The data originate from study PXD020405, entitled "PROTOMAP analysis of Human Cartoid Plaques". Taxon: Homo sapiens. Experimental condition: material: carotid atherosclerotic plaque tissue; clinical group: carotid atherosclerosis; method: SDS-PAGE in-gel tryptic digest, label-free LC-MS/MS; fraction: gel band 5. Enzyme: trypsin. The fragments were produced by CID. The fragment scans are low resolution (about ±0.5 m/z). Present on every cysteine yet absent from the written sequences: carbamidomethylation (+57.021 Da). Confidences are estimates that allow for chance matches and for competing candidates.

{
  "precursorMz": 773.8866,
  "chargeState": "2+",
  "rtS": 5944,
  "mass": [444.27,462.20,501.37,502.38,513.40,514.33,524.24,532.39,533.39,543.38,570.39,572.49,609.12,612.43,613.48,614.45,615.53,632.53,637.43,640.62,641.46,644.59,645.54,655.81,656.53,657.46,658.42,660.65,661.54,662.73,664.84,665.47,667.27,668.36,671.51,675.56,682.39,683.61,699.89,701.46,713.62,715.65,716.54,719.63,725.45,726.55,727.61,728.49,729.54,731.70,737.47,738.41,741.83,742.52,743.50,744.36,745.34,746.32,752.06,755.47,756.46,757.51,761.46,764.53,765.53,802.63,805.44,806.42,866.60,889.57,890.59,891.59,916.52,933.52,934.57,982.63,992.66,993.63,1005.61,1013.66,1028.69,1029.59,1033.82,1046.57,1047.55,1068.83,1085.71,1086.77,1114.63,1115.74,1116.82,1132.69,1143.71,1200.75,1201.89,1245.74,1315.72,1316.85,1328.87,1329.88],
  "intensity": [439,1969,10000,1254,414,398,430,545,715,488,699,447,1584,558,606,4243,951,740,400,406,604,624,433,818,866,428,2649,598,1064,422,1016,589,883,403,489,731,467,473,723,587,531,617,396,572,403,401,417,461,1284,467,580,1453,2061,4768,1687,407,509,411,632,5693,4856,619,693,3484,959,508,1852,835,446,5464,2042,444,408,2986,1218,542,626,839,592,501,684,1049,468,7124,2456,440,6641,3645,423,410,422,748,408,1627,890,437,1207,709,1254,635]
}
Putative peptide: AM[Oxidation]QDPVFQLPTAGR (99%)
Precursor mass error: -1.5 ppm; Intensity explained: 60%; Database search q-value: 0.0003; Source protein: Golgin subfamily A member 1 (GOLGA1, Q92805); Residues: 592-605; Residues the ladder does not order: P5-V6, T11-A12, G13-R14
Fragment annotation:
- 501.37: y5
- 1046.57: b9
- 1085.71: y10
- 889.57: y8
- 742.52: y7
- 614.45: y6
- 1086.77: y10 isotope
- 764.53: precursor-H2O(2+)
- 933.52: b8
- 658.42: b6
- 1047.55: b9 isotope
- 890.59: y8 isotope
- 462.20: b4
- 805.44: b7
- 743.50: y7 isotope
- 1200.75: y11
- 738.41: y13(2+)
- 729.54: y13-H2O(2+)
- 502.38: y5 isotope
- 1328.87: y12
- 934.57: b8 isotope
- 1315.72: b12
- 1029.59: b9-NH3
- 615.53: y6 isotope
- 1201.89: y11 isotope
- 806.42: b7 isotope
- 1316.85: b12 isotope
- 1329.88: y12 isotope
- 444.27: b4-H2O
- 916.52: b8-NH3
- 1143.71: b10
- 725.45: y7-NH3